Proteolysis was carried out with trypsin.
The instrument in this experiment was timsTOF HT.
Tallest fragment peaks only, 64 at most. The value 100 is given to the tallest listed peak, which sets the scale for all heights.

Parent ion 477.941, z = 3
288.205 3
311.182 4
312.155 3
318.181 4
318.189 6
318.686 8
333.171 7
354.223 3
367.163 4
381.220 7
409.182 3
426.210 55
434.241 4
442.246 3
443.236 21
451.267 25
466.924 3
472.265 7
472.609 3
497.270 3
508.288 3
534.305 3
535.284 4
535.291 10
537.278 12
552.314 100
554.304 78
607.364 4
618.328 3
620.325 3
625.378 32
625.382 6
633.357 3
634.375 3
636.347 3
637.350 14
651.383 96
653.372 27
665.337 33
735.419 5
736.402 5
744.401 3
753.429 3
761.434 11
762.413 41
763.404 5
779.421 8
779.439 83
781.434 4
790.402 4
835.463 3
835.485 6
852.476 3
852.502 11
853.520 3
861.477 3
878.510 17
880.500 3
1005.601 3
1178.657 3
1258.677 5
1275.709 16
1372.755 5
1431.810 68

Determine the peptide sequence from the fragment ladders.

Charge 3+ and m/z 477.941 put the neutral mass of the precursor at 1430.801 Da.

y ions: C-terminus first, starting mass water plus a proton (19.018):
y2 288.205: +269.187 = maybe L/I + R; order not shown
y3 451.267: +163.062 = Y
y4 552.314: +101.047 = T
y5 651.383: +99.069 = V
y6 779.439: +128.056 = Q
y7 878.510: +99.071 = V
y? 1178.657: +300.147 = a gap that this step does not resolve
y? 1275.709: +97.052 = P
From the last y ion to the intact peptide (MH+): 156.10 = R

From a start of one proton (1.007), the b ions read from the N-terminal end:
b? 311.182: +310.175 = a gap that this step does not resolve
b? 426.210: +115.028 = D
b? 554.304: +128.094 = K
b? 653.372: +99.068 = V
b? 781.434: +128.062 = Q
b? 880.500: +99.066 = V

Joining the ladders at b 311.182 and y 1178.657: 57.02 = G

These steps get as far as RPGDKVQVTY[gap 269.187], leaving the gaps open.

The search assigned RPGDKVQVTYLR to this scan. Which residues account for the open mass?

LR accounts for the 269.187 gap (calc. 269.185).
Peptide mass: 1430.799 Da (calculated).

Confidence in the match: 0.99
Fragment annotation: 288.205: y2; 451.267: y3; 552.314: y4; 651.383: y5; 779.439: y6; 878.510: y7; 1178.657: y10; 1275.709: y11; 311.182: b3; 426.210: b4; 554.304: b5; 653.372: b6; 781.434: b7; 880.500: b8; 434.241: y3-NH3; 534.305: y4-H2O; 535.284: y4-NH3; 761.434: y6-H2O; 762.413: y6-NH3; 381.220: y6-H2O(2+); 861.477: y7-NH3; 1258.677: y11-NH3; 409.182: b4-NH3; 537.278: b5-NH3; 636.347: b6-NH3; 318.189: b6-H2O(2+); 625.378: a6; 852.502: a8; 472.265: prec-NH3(3+); 1431.810: prec; 497.270: internal-PGDKV